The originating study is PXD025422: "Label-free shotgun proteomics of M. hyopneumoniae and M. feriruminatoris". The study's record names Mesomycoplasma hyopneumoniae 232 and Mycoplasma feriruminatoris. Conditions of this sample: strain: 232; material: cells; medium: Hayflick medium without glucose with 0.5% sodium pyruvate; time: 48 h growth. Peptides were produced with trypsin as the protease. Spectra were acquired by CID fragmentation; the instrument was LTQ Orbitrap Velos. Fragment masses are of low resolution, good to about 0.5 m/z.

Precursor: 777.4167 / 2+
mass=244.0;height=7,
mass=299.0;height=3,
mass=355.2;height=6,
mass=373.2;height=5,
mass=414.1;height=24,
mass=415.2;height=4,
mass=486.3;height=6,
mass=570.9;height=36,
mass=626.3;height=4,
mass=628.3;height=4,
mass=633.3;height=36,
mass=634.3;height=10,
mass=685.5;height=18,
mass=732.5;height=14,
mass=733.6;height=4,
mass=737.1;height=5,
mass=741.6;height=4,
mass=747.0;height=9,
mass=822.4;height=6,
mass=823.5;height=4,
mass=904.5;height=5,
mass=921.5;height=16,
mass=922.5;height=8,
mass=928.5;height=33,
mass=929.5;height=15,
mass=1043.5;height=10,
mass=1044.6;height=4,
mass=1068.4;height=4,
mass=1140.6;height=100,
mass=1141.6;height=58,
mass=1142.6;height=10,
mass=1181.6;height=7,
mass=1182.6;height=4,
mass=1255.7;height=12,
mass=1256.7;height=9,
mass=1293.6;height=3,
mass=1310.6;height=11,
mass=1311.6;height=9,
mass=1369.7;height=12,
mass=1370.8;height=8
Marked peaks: y2+ 244.0; y3+ 373.2; y4+ 486.3; y5+ 633.3; y6+ 732.5; y8+ 928.5; y9+ 1043.5; y10+ 1140.6; y10++ 570.9; y11+ 1255.7; y11++ 628.3; y12+ 1369.7; y12++ 685.5; b3+ 299.0; b4+ 414.1; b6+ 626.3; b8+ 822.4; b9+ 921.5; b10+ 1068.4; b11+ 1181.6; b12+ 1310.6; y3-H2O+ 355.2; b9-NH3+ 904.5; b12-NH3+ 1293.6; b4+ M+1 415.2; y5+ M+1 634.3; y6+ M+1 733.6; b8+ M+1 823.5; b9+ M+1 922.5; y8+ M+1 929.5; y9+ M+1 1044.6; y10+ M+1 1141.6; b11+ M+1 1182.6; y11+ M+1 1256.7; b12+ M+1 1311.6; y12+ M+1 1370.8
Leading candidate: AINDPDPVVFLEPK
ID confidence: 99%
Error: +3.3 ppm; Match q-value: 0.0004; Organism: Mesomycoplasma hyopneumoniae; Neutral mass: 1552.819 Da